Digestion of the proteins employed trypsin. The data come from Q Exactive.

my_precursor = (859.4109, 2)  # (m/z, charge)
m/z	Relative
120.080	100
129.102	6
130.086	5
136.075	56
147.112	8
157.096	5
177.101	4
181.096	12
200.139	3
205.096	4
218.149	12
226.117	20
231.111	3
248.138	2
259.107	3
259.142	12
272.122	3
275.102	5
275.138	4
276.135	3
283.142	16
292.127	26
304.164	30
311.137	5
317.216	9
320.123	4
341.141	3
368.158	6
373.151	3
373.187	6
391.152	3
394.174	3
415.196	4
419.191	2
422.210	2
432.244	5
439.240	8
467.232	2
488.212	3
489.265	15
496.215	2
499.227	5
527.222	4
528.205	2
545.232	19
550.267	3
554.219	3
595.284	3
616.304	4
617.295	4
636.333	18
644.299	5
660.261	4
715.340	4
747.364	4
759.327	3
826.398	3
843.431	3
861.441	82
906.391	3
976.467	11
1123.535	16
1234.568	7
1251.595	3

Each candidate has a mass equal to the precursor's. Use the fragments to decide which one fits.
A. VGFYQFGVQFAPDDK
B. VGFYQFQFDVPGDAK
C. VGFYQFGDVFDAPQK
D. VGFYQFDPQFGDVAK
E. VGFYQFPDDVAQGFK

D, that is, VGFYQFDPQFGDVAK. Per candidate, the matched b and y ions number 8 for A, 9 for B, 8 for C, 13 for D and 8 for E.

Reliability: 99%
Fragment assignments:
* 120.080 = F immonium
* 129.102 = a2
* 130.086 = y1-NH3
* 136.075 = Y immonium
* 147.112 = y1
* 157.096 = b2
* 177.101 = internal GF-CO
* 200.139 = y2-H2O
* 205.096 = internal GF
* 218.149 = y2
* 226.117 = internal PQ
* 248.138 = internal QF-CO
* 272.122 = internal GDV
* 276.135 = internal QF
* 283.142 = internal FY-CO
* 292.127 = internal YQ
* 304.164 = b3
* 311.137 = internal FY
* 317.216 = y3
* 320.123 = internal FGD
* 341.141 = internal DPQ
* 368.158 = internal GFY
* 373.187 = internal PQF
* 419.191 = internal FGDV
* 432.244 = y4
* 488.212 = internal QFDP
* 489.265 = y5
* 496.215 = internal GFYQ
* 545.232 = internal PQFGD
* 554.219 = internal YQFD
* 595.284 = b5
* 617.295 = y11-H2O²⁺
* 636.333 = y6
* 644.299 = internal PQFGDV
* 747.364 = y7-NH3
* 843.431 = y8-H2O
* 861.441 = y8
* 976.467 = y9
* 1123.535 = y10
* 1234.568 = y11-NH3
* 1251.595 = y11